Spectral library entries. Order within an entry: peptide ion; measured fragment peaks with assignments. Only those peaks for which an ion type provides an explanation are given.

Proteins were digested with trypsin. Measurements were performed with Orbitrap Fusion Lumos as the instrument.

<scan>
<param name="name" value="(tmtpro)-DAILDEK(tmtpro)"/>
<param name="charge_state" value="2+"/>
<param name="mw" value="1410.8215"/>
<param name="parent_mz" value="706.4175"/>
<mz_array>305.215 420.243 451.320 491.278 580.361 604.363 695.390 717.448 808.479 832.473 992.595</mz_array>
<intensity_array>57 30 100 45 44 65 54 32 42 42 32</intensity_array>
<assignment>"whole tag" "b1" "y1" "b2" "y2" "b3" "y3" "b4" "y4" "b5" "y6"</assignment>
</scan>
Reliability: 99%

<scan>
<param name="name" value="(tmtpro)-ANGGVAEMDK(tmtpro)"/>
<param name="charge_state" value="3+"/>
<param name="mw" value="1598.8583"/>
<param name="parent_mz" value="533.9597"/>
<mz_array>305.215 348.256 376.252 451.321 566.346 604.337 703.410 774.443 808.421</mz_array>
<intensity_array>14 9 60 100 12 22 7 6 3</intensity_array>
<assignment>"whole tag" "a1" "b1" "y1" "y2" "b4" "b5" "b6" "y4-18"</assignment>
</scan>
Reliability: 99%

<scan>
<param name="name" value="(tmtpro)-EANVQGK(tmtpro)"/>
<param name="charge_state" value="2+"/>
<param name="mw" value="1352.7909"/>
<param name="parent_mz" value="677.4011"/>
<mz_array>305.213 406.262 434.256 451.319 477.297 505.293 508.340 591.340 618.389 619.330 636.398 668.395 668.888 690.409 718.403 735.470 818.467 829.439 832.483 846.462 849.509 903.483 920.546</mz_array>
<intensity_array>27 18 91 28 8 39 100 14 10 95 91 14 45 40 94 33 13 3 5 86 37 26 58</intensity_array>
<assignment>"whole tag" "a1" "b1" "y1" "a2" "b2" "y2" "a3" "y3-18" "b3" "y3" "precursor-18^2+" "precursor-17^2+" "a4" "b4" "y4" "a5" "b5-17" "y5-17" "b5" "y5" "b6" "y6"</assignment>
</scan>
Reliability: 99%